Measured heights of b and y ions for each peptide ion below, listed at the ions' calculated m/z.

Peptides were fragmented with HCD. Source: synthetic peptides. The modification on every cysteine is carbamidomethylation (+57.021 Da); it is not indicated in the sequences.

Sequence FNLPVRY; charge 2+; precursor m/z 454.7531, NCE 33
[761.4304,21] "y6"
[647.3875,37] "y5"
[534.3035,100] "y4"
[437.2507,12] "y3"
[375.2027,3] "b3"
[338.1823,6] "y2"
[267.6554,6] "y4++"
[262.1186,61] "b2"
[182.0812,9] "y1"

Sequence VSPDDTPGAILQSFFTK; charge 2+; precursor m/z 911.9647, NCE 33
[1539.7689,7] "y14"
[1424.7421,4] "y13"
[1309.7151,10] "y12"
[1208.6674,100] "y11"
[1111.6146,16] "y10"
[1054.5931,6] "y9"
[983.5560,11] "y8"
[870.4720,26] "y7"
[862.4305,7] "y16++"
[818.9145,19] "y15++"
[757.3879,11] "y6"
[655.3611,4] "y12++"
[629.3293,20] "y5"
[615.2620,7] "b6"
[604.8373,6] "y11++"
[542.2973,7] "y4"
[514.2144,3] "b5"
[395.2289,19] "y3"
[248.1605,10] "y2"
[187.1077,4] "b2"
[147.1128,13] "y1"

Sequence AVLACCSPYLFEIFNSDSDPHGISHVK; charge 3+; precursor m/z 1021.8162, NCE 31
[1928.9137,5] "y17"
[1781.8453,6] "y16"
[1652.8027,7] "y15"
[1539.7186,21] "y14"
[1411.6384,3] "b12"
[1392.6503,14] "y13"
[1390.6259,4] "y24++"
[1355.1072,3] "y23++"
[1282.5958,2] "b11"
[1278.6073,11] "y12"
[1275.0919,4] "y22++"
[1195.0765,6] "y21++"
[1191.5753,6] "y11"
[1151.5605,14] "y20++"
[1135.5275,2] "b10"
[1103.0342,2] "y19++"
[1076.5483,12] "y10"
[1022.4434,12] "b9"
[989.5163,3] "y9"
[964.9605,5] "y17++"
[891.4263,3] "y16++"
[874.4894,100] "y8"
[826.9050,3] "y15++"
[777.4366,5] "y7"
[770.3630,6] "y14++"
[762.3273,2] "b7"
[696.8287,3] "y13++"
[675.2953,1] "b6"
[640.3777,20] "y6"
[639.8073,2] "y12++"
[583.3562,2] "y5"
[538.7778,2] "y10++"
[515.2646,4] "b5"
[470.2722,17] "y4"
[437.7483,8] "y8++"
[389.2219,3] "y7++"
[383.2401,6] "y3"
[355.2340,13] "b4"
[284.1969,46] "b3"
[246.1812,4] "y2"
[171.1128,45] "b2"
[147.1128,3] "y1"

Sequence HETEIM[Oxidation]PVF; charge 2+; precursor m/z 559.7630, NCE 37
[757.3185,54] "b6"
[610.2831,100] "b5"
[509.2428,1] "y4"
[497.1991,49] "b4"
[379.1629,13] "b6++"
[368.1565,8] "b3"
[362.2074,10] "y3"
[305.6452,3] "b5++"
[267.1088,28] "b2"
[265.1547,6] "y2"
[166.0863,15] "y1"

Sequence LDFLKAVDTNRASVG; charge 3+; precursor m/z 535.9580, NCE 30
[1117.5961,15] "y11"
[989.5010,63] "y10"
[918.4639,33] "y9"
[902.4982,8] "b8"
[819.3955,55] "y8"
[787.4713,5] "b7"
[765.9174,7] "b14++"
[746.8914,100] "y14++"
[716.3832,100] "b13++"
[704.3686,42] "y7"
[689.3779,81] "y13++"
[688.4028,17] "b6"
[672.8671,12] "b12++"
[637.3486,13] "b11++"
[617.3657,4] "b5"
[615.8437,32] "y12++"
[603.3209,25] "y6"
[559.3016,66] "y11++"
[489.2780,15] "y5"
[376.1867,44] "b3"
[333.1768,3] "y4"
[229.1183,71] "b2"
[175.1077,18] "y2"

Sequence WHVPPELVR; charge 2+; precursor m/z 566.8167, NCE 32
[946.5469,2] "y8"
[809.4880,38] "y7"
[710.4196,100] "y6"
[613.3668,3] "y5"
[473.7771,4] "y8++"
[423.2139,44] "b3"
[387.2714,2] "y3"
[355.7134,3] "y6++"
[324.1455,67] "b2"
[175.1190,5] "y1"

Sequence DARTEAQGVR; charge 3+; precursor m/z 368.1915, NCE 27
[644.2998,29] "b6"
[573.2627,64] "b5"
[530.3045,13] "y5"
[494.2701,4] "y9++"
[459.2674,46] "y4"
[458.7516,12] "y8++"
[444.2201,11] "b4"
[343.1725,9] "b3"
[331.2088,100] "y3"
[322.6536,6] "b6++"
[287.1350,7] "b5++"
[274.1874,7] "y2"
[230.1373,1] "y4++"
[187.0713,6] "b2"
[175.1190,25] "y1"
[166.1080,1] "y3++"

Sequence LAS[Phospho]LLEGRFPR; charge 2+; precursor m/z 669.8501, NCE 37
[987.5734,22] "y8"
[874.4894,32] "y7"
[761.4053,35] "y6"
[632.3627,54] "y5"
[575.3412,8] "y4"
[494.2903,83] "y8++"
[437.7483,31] "y7++"
[419.2401,52] "y3"
[381.2063,13] "y6++"
[316.6850,100] "y5++"
[272.1717,64] "y2"
[185.1284,23] "b2"
[175.1190,75] "y1"

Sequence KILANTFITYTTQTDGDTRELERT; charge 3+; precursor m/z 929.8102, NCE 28
[1330.1641,24] "y23++"
[1273.6221,97] "y22++"
[1217.0801,60] "y21++"
[1181.5615,64] "y20++"
[1124.5400,43] "y19++"
[1076.5331,19] "y9"
[1074.0162,46] "y18++"
[1000.4820,36] "y17++"
[943.9399,50] "y16++"
[904.4847,11] "y7"
[901.5505,9] "b8"
[893.4161,20] "y15++"
[811.8845,8] "y14++"
[788.4665,5] "b7"
[761.3606,8] "y13++"
[641.3981,6] "b6"
[596.2836,16] "y10++"
[540.3504,4] "b5"
[538.7702,100] "y9++"
[518.2933,3] "y4"
[452.7460,55] "y7++"
[426.3075,16] "b4"
[355.2704,15] "b3"
[276.1666,7] "y2"
[242.1863,16] "b2"

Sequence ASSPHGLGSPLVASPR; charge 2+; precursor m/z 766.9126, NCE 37
[1287.7168,5] "y13"
[1190.6641,23] "y12"
[1174.6215,2] "b13"
[1103.5844,1] "b12"
[1053.6051,100] "y11"
[1004.5160,3] "b11"
[996.5837,29] "y10"
[883.4996,60] "y9"
[826.4781,13] "y8"
[794.3792,3] "b9"
[739.4461,34] "y7"
[707.3471,2] "b8"
[650.3256,4] "b7"
[644.3621,7] "y13++"
[642.3933,2] "y6"
[595.8356,29] "y12++"
[537.2416,10] "b6"
[529.3093,6] "y5"
[480.2201,8] "b5"
[430.2408,10] "y4"
[359.2037,7] "y3"
[343.1612,1] "b4"
[272.1717,9] "y2"
[246.1084,2] "b3"
[175.1190,5] "y1"
[159.0764,1] "b2"